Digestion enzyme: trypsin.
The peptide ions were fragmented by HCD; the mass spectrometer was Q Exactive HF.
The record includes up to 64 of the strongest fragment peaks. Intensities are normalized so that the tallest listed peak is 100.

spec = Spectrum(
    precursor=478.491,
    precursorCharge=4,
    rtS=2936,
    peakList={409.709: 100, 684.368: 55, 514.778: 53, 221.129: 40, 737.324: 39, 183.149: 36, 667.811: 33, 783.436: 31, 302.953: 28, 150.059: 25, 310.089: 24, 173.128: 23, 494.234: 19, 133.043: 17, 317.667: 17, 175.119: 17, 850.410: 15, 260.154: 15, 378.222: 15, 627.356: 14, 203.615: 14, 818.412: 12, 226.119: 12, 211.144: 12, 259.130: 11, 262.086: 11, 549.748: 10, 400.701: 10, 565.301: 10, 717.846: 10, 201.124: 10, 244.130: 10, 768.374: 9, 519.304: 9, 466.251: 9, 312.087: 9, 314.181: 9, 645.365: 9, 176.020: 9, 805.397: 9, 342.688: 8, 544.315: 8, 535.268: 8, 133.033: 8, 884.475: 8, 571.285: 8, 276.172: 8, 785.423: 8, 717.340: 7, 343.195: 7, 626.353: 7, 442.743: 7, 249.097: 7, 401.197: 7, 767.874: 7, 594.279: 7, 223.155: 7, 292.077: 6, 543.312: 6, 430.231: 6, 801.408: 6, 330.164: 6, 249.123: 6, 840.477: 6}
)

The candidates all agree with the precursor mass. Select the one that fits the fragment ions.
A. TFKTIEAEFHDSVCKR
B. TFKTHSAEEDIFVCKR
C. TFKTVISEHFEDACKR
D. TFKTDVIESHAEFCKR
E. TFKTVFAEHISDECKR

Answer: E, TFKTVFAEHISDECKR.

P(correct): 99%
Fragment annotation: 175.119 [y1], 203.615 [y3++], 221.129 [a2], 249.123 [b2], 259.130 [y4-H2O++], 494.234 [y8++], 535.268 [y4], 549.748 [y9-H2O++], 594.279 [y10++], 667.811 [y11++], 717.340 [y12++], 717.846 [y12++ M+1], 737.324 [y6], 767.874 [y13++], 768.374 [y13++ M+1], 850.410 [y7]